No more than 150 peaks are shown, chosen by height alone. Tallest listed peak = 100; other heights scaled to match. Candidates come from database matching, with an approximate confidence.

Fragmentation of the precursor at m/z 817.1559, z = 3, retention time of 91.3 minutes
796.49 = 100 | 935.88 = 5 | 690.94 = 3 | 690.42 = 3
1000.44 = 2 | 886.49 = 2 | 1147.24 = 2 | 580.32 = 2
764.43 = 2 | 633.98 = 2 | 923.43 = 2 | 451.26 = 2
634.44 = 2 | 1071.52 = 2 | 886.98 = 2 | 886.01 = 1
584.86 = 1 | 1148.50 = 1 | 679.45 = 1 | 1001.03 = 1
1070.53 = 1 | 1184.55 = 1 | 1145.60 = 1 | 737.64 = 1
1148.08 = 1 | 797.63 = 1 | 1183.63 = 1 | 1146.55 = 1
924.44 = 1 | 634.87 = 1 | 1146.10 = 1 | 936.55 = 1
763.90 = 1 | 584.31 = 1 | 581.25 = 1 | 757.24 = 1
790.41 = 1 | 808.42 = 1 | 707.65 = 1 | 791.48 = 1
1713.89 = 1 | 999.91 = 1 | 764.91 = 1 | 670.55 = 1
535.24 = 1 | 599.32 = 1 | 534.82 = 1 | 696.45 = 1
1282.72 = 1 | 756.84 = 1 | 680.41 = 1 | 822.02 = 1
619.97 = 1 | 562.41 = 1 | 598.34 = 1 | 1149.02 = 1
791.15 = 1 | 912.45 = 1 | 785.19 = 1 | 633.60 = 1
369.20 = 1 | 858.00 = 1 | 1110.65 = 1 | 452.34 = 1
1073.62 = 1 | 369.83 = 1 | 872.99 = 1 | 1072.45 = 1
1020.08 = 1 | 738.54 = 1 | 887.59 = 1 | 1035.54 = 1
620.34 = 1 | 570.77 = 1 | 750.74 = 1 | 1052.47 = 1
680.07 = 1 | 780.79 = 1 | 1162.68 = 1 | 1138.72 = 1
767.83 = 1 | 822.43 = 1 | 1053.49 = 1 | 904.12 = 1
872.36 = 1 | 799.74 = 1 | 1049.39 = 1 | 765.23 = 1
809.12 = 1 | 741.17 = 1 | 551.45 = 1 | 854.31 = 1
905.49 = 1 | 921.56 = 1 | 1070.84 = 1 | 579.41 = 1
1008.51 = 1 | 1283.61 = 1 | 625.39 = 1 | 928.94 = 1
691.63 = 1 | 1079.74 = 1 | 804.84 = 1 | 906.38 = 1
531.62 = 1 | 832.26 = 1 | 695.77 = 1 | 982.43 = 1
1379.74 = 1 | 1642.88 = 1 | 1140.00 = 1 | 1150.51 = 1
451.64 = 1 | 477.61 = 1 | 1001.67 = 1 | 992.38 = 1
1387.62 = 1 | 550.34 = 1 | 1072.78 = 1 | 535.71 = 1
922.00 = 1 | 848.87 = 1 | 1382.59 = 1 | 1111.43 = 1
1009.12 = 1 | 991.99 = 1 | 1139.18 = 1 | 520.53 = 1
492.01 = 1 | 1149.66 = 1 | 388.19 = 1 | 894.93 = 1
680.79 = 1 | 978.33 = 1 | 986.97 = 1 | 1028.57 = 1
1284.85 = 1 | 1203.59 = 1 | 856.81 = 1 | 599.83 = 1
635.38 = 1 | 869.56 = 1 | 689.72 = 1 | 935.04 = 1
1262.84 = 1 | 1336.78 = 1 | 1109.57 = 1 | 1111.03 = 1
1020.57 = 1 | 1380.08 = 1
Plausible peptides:
1. [+304.2071]-K[+304.2071]PFSVVLFDEVEK[+304.2071] (very high)
Mods: a TMTpro tag on the N-terminus, a TMTpro tag on K1 and a TMTpro tag on K13; Formula: C97[13C]21H188N18[15N]6O30; Mass error: +0.4 ppm; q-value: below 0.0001; Neutral mass: 2448.446 Da
Assigned peaks:
  580.32 y2
  581.25 y2 iso1
  633.98 b6^2
  690.94 b7^2
  764.43 b8^2
  886.49 b10^2
  935.88 b11^2
  1000.44 b12^2

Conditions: In terms of species, the sample is from Streptomyces formicae. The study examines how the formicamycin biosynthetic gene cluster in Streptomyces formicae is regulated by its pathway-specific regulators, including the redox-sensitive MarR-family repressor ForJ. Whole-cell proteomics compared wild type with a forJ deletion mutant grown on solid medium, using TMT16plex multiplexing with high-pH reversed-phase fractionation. Conditions of this sample: material: whole-cell biomass; medium: SFM agar; time: 5 days growth. The digesting enzyme was trypsin. The peptide ions were fragmented by CID; the mass spectrometer was Orbitrap Eclipse. Expect fragment mass errors of up to 0.5 m/z.